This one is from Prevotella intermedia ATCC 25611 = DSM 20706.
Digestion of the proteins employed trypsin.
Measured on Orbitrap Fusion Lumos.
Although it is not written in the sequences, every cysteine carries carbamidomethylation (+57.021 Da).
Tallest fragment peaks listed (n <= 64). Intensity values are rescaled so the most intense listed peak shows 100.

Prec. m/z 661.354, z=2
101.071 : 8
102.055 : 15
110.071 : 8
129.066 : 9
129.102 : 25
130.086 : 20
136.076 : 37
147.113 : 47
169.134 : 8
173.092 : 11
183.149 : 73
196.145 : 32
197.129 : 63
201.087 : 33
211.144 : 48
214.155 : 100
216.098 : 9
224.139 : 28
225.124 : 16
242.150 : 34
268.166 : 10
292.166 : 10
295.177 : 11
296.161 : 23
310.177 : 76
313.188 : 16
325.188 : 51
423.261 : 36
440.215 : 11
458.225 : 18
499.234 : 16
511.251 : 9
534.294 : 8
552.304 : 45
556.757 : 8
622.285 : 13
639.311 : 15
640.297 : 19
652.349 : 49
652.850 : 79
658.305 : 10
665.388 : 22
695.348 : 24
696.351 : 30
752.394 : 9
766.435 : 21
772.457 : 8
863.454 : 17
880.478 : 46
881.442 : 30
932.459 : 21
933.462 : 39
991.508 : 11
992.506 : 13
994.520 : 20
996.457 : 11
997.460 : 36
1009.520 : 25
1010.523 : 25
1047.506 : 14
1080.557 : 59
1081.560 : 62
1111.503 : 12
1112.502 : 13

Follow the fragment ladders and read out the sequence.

In neutral form, the 2+ precursor at m/z 661.354 has a mass of 1320.693 Da.

y ions, from the C-terminus, starting at water plus a proton (19.018):
y1 147.113: +128.095 = K
y2 310.177: +163.064 = Y
y3 423.261: +113.084 = L/I
y4 552.304: +129.043 = E
y5 665.388: +113.084 = L/I
y6 766.435: +101.047 = T
y7 880.478: +114.043 = N
y8 1009.520: +129.042 = E
y9 1080.557: +71.037 = A
Last y -> MH+ (whole peptide): 241.14 = a mass that would fit L/I + Q

Start at 1.007 (a proton) and follow the b series from the N-terminus:
b2 242.150: +241.143 = a mass that would fit L/I + Q
b3 313.188: +71.038 = A

These singly charged ions give only part of the sequence: [gap 241.143]AENTLELYK. I and L are not distinguished.

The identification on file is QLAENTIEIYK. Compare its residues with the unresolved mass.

Gap 241.143 -> QL (241.143)
Calculated mass 1320.693 Da; observed 1320.693 Da.

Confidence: very high, 99%
Assigned peaks: y1 = 147.11, y2 = 310.18, y3 = 423.26, y4 = 552.30, y5 = 665.39, y6 = 766.44, y7 = 880.48, y8 = 1009.52, y9 = 1080.56, b2 = 242.15, b3 = 313.19, y1-H2O = 129.10, y1-NH3 = 130.09, y2-H2O = 292.17, y4-H2O = 534.29, y7-NH3 = 863.45, y8-H2O = 991.51, b2-H2O = 224.14, b2-NH3 = 225.12, b3-H2O = 295.18, b3-NH3 = 296.16, b6-H2O = 639.31, b6-NH3 = 640.30, b7-H2O = 752.39, b8-H2O = 881.44, b9-H2O = 994.52, a1 = 101.07, a2 = 214.16, precursor-H2O++ = 652.35, int AE-CO = 173.09, int AE = 201.09, int NT = 216.10, int ENTI = 458.23, immonium E = 102.06, immonium Y = 136.08, y8-H2O 13C = 992.51, y8 13C = 1010.52, y9 13C = 1081.56